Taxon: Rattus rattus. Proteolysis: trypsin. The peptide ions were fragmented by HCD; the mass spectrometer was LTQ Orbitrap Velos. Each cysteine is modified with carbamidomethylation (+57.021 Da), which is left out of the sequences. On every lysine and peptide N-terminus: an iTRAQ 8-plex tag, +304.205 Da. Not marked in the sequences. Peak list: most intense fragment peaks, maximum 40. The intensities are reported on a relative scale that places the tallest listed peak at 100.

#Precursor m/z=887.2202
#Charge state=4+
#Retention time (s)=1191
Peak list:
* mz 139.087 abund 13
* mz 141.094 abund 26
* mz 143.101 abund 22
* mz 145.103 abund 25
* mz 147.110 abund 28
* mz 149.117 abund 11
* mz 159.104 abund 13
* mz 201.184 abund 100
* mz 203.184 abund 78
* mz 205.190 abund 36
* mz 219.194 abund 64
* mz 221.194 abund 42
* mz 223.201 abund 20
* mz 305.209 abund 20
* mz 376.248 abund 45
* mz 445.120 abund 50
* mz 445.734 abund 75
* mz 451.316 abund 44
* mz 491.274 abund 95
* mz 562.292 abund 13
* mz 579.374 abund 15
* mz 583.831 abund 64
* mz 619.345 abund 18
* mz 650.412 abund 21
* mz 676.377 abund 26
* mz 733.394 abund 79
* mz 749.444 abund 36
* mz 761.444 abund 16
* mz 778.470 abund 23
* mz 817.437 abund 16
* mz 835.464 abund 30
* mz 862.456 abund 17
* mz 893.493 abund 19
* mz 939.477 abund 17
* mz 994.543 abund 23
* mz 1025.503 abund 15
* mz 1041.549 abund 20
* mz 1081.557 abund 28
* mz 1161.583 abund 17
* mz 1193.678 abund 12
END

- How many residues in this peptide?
  23 residues in total.

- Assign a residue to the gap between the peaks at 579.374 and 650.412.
  The gap comes to 71.038. The residue that fits is alanine (A), residue mass 71.037.

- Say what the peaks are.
  305.209 cleaved tag, 376.248 b1, 451.316 y1, 491.274 b2, 579.374 y2, 583.831 b6²⁺, 650.412 y3, 676.377 b8²⁺, 733.394 b9²⁺, 749.444 y8²⁺, 761.444 y4-NH3, 778.470 y4, 817.437 b11²⁺, 835.464 y10²⁺, 893.493 y5, 994.543 y6

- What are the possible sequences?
  1. ADAGKDANNPAENGDAKTDQAQK: 90%

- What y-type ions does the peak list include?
  y1, y2, y3, y4, y5, y6, y8 and y10.

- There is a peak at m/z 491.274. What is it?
  m/z 491.274 is assigned as b2, that is, the first 2 residues (AD), charge 1+.